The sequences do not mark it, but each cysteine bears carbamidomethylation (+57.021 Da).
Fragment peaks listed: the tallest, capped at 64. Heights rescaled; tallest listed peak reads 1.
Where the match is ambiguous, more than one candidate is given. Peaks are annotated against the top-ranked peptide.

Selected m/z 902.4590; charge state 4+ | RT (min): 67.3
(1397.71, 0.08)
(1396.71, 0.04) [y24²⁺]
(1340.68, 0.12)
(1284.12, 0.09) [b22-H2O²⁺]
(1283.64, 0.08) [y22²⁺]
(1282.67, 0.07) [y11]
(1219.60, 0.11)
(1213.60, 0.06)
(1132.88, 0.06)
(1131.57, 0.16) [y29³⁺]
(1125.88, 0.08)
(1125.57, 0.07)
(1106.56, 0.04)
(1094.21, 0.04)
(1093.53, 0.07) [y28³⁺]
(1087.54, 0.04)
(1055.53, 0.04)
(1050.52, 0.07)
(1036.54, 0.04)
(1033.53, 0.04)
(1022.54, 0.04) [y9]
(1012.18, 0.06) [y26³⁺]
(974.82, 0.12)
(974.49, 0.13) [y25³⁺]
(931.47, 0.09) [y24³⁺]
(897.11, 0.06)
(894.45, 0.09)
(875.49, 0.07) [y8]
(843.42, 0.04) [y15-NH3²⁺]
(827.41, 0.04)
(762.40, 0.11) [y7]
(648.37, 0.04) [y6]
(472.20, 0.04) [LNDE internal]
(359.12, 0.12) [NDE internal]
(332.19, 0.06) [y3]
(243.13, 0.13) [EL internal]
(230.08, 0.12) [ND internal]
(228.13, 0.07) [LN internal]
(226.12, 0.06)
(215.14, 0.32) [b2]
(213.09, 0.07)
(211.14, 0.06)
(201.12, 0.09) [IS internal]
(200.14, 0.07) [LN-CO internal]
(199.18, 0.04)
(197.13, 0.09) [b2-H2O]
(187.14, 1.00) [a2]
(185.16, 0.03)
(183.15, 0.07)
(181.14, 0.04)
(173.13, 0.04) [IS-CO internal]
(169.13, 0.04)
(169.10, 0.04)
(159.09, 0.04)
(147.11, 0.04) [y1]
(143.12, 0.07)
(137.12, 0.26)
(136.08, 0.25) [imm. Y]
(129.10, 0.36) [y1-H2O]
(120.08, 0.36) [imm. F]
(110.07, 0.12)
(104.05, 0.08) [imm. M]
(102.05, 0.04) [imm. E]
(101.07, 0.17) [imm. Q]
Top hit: TLNDELEIIEGMKFDRGYISPYFINTSKGQK 90%
Mods: none
Formula: C162H252N40O51S
Intensity explained: 68%
Cleavages seen: 13 of 30
Protein match: 60 kDa heat shock protein, mitochondrial (HSPD1, P10809)
Residues: 206-236

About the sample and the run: Species sampled: Homo sapiens. Recorded for this sample: material: cell lysate; method: SILAC, Q Exactive; silac pair: MCF-10A vs MCF-7. The proteins had been digested by trypsin. The technique used to fragment the peptides was HCD.